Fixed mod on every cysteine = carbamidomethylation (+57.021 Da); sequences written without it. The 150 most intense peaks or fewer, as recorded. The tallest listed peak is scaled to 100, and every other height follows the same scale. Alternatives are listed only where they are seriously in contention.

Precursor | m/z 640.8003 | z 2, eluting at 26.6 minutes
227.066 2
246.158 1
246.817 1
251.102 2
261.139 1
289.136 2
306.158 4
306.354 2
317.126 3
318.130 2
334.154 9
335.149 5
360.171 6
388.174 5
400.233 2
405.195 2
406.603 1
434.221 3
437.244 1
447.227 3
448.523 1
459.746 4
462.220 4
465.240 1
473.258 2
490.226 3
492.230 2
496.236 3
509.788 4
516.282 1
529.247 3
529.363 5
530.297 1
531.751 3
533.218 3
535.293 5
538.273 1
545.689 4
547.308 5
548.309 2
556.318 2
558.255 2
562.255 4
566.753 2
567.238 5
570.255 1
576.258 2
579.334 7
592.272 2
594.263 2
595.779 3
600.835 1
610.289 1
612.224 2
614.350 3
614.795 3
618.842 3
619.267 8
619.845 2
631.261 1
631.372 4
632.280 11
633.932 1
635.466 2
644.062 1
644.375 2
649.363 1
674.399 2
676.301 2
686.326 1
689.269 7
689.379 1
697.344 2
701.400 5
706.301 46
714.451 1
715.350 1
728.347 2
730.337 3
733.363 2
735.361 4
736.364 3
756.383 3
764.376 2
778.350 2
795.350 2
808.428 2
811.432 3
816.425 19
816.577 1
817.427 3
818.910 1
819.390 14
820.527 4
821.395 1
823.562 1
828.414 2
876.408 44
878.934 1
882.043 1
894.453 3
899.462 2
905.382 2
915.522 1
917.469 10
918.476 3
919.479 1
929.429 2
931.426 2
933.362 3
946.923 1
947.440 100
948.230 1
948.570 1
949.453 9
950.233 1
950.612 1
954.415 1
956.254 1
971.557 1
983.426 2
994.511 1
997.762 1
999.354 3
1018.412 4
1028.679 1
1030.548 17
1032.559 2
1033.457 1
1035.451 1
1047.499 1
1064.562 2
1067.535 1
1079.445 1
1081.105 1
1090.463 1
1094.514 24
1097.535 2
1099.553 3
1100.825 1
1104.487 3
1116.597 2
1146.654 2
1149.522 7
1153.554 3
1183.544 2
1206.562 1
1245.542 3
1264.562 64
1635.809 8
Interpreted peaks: 246.158 is y2 +AR, 490.226 is y4 +ED, 619.267 is y5 +E, 706.301 is y6 +S, 819.390 is y7 +I, 876.408 is y8 +G, 947.440 is y9 +A, 1094.514 is y10 +F, 334.154 is b2 +WF, 405.195 is b3 +A, 462.220 is b4 +G, 1035.451 is b9, 689.269 is y6-NH3, 929.429 is y9-H2O, 306.158 is a2, 434.221 is a4, 632.280 is prec-NH3(2+)
First choice: WFAGISEEDAR - 0.99
PTMs: none
Chemical formula: C57H81N15O19
Monoisotopic mass: 1279.5833 Da
Cleavages seen: 8 of 10
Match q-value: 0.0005

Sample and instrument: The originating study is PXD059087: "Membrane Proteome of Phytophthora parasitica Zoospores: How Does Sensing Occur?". Organism(s): Phytophthora nicotianae. Digestion: trypsin. Recorded on timsTOF Pro.